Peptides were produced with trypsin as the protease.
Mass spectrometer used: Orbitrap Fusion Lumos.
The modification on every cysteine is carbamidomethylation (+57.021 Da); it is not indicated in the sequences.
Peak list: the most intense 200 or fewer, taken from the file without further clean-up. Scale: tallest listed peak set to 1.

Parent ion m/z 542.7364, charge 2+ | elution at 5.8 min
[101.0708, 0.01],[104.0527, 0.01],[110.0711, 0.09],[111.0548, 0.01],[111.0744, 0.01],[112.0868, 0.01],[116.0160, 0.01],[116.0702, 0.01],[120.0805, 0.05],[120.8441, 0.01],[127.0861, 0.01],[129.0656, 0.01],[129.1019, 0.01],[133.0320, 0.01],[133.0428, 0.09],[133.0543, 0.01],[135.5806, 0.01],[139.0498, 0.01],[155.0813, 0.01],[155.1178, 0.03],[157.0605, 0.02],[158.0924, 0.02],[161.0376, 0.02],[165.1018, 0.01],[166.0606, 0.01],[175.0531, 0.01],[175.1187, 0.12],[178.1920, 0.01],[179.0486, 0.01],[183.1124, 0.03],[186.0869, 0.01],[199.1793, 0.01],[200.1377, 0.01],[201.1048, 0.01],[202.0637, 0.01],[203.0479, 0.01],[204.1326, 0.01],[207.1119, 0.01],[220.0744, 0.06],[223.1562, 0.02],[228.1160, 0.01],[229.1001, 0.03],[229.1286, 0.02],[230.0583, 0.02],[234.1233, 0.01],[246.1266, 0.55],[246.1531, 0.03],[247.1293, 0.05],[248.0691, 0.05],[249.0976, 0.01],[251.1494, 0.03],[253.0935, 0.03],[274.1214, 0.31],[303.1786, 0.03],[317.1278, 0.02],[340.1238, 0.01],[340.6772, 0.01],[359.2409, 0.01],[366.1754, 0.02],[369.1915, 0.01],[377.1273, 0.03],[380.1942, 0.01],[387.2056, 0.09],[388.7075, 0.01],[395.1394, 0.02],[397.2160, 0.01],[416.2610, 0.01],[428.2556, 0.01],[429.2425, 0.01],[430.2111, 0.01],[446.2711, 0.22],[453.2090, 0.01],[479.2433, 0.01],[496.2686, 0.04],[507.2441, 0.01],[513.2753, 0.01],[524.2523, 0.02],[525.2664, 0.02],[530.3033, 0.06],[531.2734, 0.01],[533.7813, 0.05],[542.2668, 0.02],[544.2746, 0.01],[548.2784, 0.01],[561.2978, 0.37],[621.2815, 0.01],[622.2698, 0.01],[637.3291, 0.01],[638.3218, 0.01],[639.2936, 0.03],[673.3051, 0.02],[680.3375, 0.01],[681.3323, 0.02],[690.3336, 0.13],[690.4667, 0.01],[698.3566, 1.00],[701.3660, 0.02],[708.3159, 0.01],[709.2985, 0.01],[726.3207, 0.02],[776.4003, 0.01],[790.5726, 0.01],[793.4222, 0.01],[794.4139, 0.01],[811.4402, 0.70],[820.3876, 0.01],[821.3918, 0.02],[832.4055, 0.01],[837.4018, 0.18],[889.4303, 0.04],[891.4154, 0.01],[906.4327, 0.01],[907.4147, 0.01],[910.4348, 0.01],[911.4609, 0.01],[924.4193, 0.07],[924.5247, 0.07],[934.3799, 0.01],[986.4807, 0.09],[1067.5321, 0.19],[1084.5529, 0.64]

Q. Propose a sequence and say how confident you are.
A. CSFCNLQR
Confidence: 0.99

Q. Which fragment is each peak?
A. 101.07 [imm Q], 112.09 [imm R-NH3], 120.08 [imm F], 133.04 [a1], 158.09 [y1-NH3], 175.12 [y1], 220.07 [a2], 230.06 [b2-H2O], 248.07 [b2], 303.18 [y2], 377.13 [b3-H2O], 395.14 [b3], 416.26 [y3], 513.28 [y4-NH3], 530.30 [y4], 673.31 [y5-NH3], 690.33 [y5], 837.40 [y6], 907.41 [y7-NH3]

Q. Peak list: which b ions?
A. b2 and b3.

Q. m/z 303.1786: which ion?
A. m/z 303.1786 is due to y2, that is, the last 2 residues (QR), charge 1+.

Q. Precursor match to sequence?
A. The calculated value is m/z 542.7368, and the resulting error is -0.7 ppm.

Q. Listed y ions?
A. y1, y2, y3, y4, y5 and y6.